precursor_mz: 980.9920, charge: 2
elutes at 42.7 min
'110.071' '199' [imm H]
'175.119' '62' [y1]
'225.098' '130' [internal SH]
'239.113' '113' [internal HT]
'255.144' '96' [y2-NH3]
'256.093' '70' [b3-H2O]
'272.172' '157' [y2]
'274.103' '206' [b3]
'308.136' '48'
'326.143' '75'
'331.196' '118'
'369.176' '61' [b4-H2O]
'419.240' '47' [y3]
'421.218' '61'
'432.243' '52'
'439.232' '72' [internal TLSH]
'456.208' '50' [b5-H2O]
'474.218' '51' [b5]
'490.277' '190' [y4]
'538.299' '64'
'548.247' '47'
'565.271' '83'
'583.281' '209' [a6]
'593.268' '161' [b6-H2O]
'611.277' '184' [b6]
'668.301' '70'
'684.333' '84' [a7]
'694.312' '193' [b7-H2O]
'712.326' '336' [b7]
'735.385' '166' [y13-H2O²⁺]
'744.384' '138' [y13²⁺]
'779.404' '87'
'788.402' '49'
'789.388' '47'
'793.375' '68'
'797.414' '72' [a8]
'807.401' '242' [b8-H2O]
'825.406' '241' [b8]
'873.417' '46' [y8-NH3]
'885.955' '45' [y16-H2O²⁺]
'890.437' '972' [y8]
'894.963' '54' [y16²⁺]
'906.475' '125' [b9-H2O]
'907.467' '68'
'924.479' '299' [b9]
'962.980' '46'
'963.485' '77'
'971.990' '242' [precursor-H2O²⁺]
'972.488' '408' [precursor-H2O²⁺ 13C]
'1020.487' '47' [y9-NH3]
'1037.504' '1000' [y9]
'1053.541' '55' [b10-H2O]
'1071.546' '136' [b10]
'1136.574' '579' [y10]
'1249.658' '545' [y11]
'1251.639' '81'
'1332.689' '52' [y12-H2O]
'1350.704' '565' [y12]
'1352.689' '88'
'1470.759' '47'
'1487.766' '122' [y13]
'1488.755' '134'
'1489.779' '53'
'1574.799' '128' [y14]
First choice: GDTLSHTLVFPSSEAFPR
Conf.: firm, 99%
Mods: none
Formula: C88H133N23O28
Calculated monoisotopic mass: 1959.9690 Da
Bonds covered: 13 of 17
Observed mass: 1959.969 Da
Order not shown by the fragments: G1-D2, P11-E14

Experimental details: The sample: run type: standard. Fragmentation technique: HCD. The peptides are synthetic standards.